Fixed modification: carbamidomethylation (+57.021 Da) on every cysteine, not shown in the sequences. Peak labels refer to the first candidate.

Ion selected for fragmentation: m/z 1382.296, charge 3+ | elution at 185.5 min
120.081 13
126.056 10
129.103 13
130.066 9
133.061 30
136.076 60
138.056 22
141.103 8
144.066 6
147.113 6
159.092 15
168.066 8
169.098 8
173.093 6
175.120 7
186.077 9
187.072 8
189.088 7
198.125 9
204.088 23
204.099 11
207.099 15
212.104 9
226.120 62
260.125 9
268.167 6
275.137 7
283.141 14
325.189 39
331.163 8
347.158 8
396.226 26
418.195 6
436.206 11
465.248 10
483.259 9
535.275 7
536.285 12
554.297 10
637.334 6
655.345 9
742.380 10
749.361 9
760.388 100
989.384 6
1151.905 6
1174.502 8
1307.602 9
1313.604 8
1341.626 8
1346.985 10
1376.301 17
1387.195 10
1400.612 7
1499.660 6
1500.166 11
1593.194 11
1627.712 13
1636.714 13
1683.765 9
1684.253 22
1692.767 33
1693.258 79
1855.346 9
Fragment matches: y2 = 207.099, y5 = 436.206, y6 = 535.275, y8 = 760.388, b9 = 989.384, b11 = 1174.502, b13 = 1400.612, b27 2+ = 1500.166, b29 2+ = 1593.194, b30 2+ = 1636.714, b31 2+ = 1693.258, b34 2+ = 1855.346, y2-H2O = 189.088, y3-H2O = 260.125, y4-H2O = 347.158, y5-H2O = 418.195, y8-H2O = 742.380, y25-H2O 2+ = 1313.604, b30-H2O 2+ = 1627.712, b31-H2O 2+ = 1684.253, p-H2O 3+ = 1376.301, internal AT = 173.093, internal AD = 187.072, internal PQ-CO = 198.125, internal PQ = 226.120, internal PQV = 325.189, internal ASAT = 331.163, internal PQVA = 396.226, internal PQVAS = 483.259, internal PQVASA = 554.297, imm(F) = 120.081, imm(Y) = 136.076
Potential peptides:
1) GSYSYTNTDGKPETITYFADETGYHAQ[+0.9840]GESIPQVASATS 0.60
2) GSYSYTN[+0.9840]TDGKPETITYFADETGYHAQGESIPQVASATS 0.05

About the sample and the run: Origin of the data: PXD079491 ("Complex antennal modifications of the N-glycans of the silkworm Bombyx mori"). The specimen is from Bombyx mori. The sample: extract: HILIC glycopeptide enrichment, trypsin in-solution digest. The proteins underwent trypsin digestion. Fragmentation by HCD; spectra measured on Q Exactive HF.